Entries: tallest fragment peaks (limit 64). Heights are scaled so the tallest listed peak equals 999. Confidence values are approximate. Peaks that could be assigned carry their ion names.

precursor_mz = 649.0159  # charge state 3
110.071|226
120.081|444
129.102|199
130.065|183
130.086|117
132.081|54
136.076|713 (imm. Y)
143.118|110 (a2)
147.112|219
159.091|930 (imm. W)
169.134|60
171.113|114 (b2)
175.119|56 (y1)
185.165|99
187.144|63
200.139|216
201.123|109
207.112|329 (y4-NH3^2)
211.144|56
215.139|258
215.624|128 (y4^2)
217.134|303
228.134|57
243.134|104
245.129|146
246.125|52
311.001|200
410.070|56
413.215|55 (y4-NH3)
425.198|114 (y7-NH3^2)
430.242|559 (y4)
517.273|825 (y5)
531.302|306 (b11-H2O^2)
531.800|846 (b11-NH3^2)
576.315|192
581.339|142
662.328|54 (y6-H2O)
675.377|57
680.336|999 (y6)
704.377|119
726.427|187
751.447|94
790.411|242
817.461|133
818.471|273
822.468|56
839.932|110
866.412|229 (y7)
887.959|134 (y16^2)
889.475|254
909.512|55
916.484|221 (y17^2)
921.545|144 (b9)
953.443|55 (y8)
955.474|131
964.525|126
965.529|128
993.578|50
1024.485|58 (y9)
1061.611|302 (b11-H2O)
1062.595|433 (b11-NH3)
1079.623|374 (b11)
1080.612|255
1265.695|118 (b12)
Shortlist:
1) LGPGLRVLDASWYSPGTR | 99%
Chemical formula: C88H137N25O25 | Theoretical neutral mass: 1944.0217 Da | Mass error: +2.1 ppm | Intensity explained: 58% | Backbone bonds with an ion: 9 of 17 | Protein's organism: Homo sapiens

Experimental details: The sample was prepared from Homo sapiens. Digested with trypsin. Fragment ions were generated by HCD.